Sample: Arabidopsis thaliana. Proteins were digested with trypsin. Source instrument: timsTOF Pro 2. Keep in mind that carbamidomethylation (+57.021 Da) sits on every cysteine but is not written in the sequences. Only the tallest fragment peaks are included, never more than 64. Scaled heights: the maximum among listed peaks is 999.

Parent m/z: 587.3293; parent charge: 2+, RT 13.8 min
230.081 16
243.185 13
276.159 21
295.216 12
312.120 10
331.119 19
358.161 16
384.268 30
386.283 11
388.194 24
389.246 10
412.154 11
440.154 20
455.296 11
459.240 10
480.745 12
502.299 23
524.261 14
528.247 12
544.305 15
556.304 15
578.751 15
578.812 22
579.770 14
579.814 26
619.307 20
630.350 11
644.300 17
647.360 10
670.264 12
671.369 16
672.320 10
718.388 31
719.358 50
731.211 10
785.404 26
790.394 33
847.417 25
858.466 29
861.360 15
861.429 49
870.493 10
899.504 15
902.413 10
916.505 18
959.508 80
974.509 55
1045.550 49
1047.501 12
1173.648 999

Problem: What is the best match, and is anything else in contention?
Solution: KALAATGGDLEK (confidence 0.99)

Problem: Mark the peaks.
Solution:
1173.648	precursor
974.509	y10
719.358	y7
861.429	y9
1045.550	y11
790.394	y8
384.268	b4
785.404	b9
578.812	precursor-NH3++
276.159	y2
295.216	b3-H2O
455.296	b5
389.246	y3

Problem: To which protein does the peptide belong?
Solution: Polyprotein of EF-Ts, chloroplastic (PETs, Q9SZD6), residues 778 to 789 (not unique: other genes encoding it, 1).

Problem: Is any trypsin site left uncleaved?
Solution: 1 in total, after K1.